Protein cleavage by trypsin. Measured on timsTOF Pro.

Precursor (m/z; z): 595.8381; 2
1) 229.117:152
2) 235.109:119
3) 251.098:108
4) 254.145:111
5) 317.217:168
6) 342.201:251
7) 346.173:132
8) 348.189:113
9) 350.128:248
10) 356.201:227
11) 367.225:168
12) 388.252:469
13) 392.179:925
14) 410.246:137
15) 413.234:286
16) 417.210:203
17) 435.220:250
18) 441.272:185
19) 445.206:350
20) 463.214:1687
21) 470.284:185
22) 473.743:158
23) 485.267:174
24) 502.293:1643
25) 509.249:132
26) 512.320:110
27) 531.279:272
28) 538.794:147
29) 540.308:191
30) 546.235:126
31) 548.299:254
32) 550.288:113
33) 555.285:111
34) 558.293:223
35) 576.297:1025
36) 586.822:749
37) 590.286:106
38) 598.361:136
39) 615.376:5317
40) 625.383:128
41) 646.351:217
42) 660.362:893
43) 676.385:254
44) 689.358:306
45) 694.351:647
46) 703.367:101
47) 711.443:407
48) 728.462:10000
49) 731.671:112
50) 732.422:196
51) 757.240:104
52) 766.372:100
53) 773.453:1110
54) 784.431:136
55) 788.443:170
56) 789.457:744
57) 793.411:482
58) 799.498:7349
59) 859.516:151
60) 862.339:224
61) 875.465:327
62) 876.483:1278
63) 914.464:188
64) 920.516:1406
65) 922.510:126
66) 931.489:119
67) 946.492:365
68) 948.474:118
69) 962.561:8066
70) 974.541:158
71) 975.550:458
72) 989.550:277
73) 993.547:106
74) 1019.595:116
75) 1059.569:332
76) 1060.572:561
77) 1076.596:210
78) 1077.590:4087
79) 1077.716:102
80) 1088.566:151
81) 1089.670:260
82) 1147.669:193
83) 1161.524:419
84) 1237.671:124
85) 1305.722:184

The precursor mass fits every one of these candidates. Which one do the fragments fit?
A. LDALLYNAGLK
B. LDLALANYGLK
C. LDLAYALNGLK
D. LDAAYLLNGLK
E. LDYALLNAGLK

E.

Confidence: secure
Peak labels: [(229.117, "b2"), (317.217, "y3"), (348.189, "internal YAL"), (388.252, "y4"), (392.179, "b3"), (435.220, "a4"), (445.206, "b4-18"), (463.214, "b4"), (485.267, "y5-17"), (502.293, "y5"), (558.293, "b5-18"), (576.297, "b5"), (598.361, "y6-17"), (615.376, "y6"), (711.443, "y7-17"), (728.462, "y7"), (799.498, "y8"), (914.464, "b9-17"), (931.489, "b9"), (962.561, "y9"), (1059.569, "y10-18"), (1060.572, "y10-17"), (1077.590, "y10")]